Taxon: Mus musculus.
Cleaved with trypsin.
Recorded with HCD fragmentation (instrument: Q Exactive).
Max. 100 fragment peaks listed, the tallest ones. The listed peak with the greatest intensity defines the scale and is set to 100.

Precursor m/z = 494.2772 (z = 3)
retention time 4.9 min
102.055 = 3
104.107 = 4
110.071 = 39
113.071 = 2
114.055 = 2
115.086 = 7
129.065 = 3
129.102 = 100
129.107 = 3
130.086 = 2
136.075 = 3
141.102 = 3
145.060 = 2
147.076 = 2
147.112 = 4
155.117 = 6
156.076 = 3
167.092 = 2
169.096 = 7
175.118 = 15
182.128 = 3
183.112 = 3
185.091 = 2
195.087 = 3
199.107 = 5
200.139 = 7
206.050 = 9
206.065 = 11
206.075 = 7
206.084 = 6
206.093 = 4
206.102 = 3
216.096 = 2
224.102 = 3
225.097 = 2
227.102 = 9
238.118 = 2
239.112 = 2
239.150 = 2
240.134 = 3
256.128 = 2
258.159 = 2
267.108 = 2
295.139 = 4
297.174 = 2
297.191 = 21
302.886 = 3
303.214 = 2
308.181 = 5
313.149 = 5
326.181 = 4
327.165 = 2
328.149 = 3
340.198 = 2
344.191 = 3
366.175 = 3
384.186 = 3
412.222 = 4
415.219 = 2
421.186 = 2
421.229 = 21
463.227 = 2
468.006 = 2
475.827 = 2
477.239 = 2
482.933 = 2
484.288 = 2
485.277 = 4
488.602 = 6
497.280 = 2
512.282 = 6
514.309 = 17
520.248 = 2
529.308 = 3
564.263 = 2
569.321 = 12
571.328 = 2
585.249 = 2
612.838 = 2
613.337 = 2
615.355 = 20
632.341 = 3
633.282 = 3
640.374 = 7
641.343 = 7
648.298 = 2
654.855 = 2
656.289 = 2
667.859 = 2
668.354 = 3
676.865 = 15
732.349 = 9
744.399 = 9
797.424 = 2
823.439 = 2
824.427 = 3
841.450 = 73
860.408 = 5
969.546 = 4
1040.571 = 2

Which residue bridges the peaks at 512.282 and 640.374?
The spacing comes out at 128.092. That corresponds to lysine (K), residue mass 128.095.

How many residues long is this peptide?
Number of residues: 14.

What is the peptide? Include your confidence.
1. KAGSPAKPETPNKR | confident, 99%

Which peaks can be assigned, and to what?
102.055 imm(E), 129.065 int(AG), 141.102 int(PA-CO), 145.060 int(GS), 169.096 int(PA), 175.118 y1, 182.128 b2-H2O, 183.112 b2-NH3, 185.091 int(SP), 199.107 int(TP), 200.139 b2, 216.096 int(AGS), 227.102 int(PE), 238.118 int(SPA-H2O), 239.150 b3-H2O, 240.134 b3-NH3, 256.128 int(SPA), 295.139 int(TPN-H2O), 297.191 int(PAK), 303.214 y2, 308.181 y5++, 313.149 int(TPN), 326.181 b4-H2O, 327.165 b4-NH3, 328.149 int(PET), 340.198 int(PNK), 344.191 b4, 412.222 y7-H2O++, 421.229 y7++, 484.288 a6, 485.277 y8++, 488.602 precursor-NH3+++, 497.280 y4-NH3, 512.282 b6, 514.309 y4, 569.321 y10++, 612.838 y11++, 613.337 y11++ M+1, 615.355 y5, 632.341 y12-H2O++, 640.374 b7, 641.343 y12++, 667.859 y13-H2O++, 668.354 y13-NH3++, 676.865 y13++, 744.399 y6, 823.439 y7-H2O, 824.427 y7-NH3, 841.450 y7, 969.546 y8, 1040.571 y9

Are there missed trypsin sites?
2 skipped, after K1 and K13.

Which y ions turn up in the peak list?
y1, y2, y4, y5, y6, y7, y8, y9, y10, y11, y12 and y13.

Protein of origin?
Unconventional myosin-XVIIIa (Myo18a, A0A4Y5WWJ7), residues 220 to 233.